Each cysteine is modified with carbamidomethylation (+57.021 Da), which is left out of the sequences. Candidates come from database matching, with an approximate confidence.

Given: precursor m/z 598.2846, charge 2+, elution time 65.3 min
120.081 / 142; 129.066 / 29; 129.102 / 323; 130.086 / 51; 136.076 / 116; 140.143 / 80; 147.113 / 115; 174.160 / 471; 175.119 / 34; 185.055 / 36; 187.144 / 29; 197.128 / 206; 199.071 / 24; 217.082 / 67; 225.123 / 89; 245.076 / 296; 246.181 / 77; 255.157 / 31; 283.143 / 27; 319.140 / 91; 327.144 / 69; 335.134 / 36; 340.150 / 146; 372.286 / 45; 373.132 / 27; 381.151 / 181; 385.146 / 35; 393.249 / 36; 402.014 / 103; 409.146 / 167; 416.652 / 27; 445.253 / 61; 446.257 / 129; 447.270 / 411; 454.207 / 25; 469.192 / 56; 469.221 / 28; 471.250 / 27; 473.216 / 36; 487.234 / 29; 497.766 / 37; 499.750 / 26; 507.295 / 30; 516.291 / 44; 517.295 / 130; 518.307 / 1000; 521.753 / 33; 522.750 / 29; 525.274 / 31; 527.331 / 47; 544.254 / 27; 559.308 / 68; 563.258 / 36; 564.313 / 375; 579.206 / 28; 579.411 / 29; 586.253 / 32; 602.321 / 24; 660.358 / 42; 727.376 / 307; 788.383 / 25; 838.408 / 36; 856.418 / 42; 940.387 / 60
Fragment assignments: y1 at 147.113, y2 at 246.181, y3 at 393.249, y4 at 507.295, y5 at 564.313, y6 at 727.376, y7 at 856.418, b2 at 225.123, b3 at 340.150, b4 at 469.192, y1-H2O at 129.102, y1-NH3 at 130.086, y7-H2O at 838.408, a2 at 197.128, internal-GNF at 319.140, internal-YGN at 335.134, imm F at 120.081, imm Y at 136.076
Rank 1: [Gln->pyro-Glu]-QIDEYGNFVK
Posterior probability: 0.99
Modifications: cyclisation to pyroglutamate on the N-terminus
Chemical formula: C55H78N12O18
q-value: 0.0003
Observed mass: 1194.555 Da

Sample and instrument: For digestion, trypsin was used. The measurements were made on Q Exactive HF.